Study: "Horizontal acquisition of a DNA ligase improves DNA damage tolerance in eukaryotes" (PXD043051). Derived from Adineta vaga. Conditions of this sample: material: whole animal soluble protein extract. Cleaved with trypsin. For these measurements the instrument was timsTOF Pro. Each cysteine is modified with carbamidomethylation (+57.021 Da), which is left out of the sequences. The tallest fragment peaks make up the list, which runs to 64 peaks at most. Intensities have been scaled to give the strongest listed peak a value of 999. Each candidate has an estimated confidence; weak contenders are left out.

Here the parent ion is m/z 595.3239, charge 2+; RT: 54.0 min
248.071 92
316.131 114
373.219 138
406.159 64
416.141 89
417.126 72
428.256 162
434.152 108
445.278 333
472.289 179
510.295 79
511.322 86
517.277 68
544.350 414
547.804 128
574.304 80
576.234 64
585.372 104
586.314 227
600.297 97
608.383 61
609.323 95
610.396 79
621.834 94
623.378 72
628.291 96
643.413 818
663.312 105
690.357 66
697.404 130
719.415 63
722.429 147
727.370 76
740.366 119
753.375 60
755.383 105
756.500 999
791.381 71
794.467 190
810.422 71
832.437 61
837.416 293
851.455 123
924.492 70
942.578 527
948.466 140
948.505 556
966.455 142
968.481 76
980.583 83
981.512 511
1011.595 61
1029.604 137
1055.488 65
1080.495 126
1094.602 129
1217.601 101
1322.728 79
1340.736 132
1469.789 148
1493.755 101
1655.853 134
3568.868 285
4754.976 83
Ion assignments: 248.071 b2, 406.159 a3, 416.141 b3-H2O, 428.256 y4-NH3, 434.152 b3, 445.278 y4, 544.350 y5, 586.314 precursor-H2O^2+, 628.291 b5-H2O, 643.413 y6, 727.370 b6-H2O, 756.500 y7, 942.578 y8, 1011.595 y9-H2O, 1029.604 y9
Proposed peptide: CSWLVVQAVK
Estimated probability: 0.99
Modified residues: only the fixed ones
Calculated mass: 1188.6325 Da
Intensity explained: 40%
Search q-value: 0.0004
Observed mass: 1188.633 Da
Residues the ladder does not order: Q7-K10